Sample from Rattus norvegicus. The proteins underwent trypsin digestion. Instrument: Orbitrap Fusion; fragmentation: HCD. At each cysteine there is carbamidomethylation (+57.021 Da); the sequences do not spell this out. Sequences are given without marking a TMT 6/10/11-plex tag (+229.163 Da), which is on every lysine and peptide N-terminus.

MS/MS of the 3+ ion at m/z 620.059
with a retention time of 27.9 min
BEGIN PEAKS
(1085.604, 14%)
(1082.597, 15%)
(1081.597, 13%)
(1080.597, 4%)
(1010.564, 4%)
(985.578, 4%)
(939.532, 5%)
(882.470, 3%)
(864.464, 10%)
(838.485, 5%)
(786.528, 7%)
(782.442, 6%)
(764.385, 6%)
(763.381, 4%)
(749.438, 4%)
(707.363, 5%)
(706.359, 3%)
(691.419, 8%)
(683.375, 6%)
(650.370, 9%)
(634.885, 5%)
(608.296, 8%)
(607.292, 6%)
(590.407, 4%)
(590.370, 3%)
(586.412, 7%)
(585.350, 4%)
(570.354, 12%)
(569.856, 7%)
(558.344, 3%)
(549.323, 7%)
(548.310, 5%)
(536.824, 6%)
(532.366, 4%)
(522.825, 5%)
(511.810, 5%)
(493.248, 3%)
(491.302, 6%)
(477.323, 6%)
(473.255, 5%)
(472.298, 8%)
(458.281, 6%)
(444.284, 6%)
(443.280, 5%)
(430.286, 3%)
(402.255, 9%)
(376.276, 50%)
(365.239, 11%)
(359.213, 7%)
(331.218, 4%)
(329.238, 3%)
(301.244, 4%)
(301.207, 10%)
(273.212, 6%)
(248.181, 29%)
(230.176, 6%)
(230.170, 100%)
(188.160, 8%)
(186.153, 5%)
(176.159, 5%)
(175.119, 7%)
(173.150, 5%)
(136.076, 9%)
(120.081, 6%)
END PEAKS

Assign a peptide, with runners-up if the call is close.
ENIKEPVITK
Certainty: 99%

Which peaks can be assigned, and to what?
ion	m/z
intact tag	230.17
y1	376.28
b4++	472.30
b8++	691.42
y5	786.53
b1	359.21
y2	477.32
b5++	536.82
b7++	634.89
b2	473.26
b6++	585.35
y3	590.41
a1	331.22
a3	558.34

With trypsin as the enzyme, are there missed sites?
n = 1; after K4.

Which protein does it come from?
Protein kintoun (Dnaaf2, Q5FVL7), residues 748 to 757.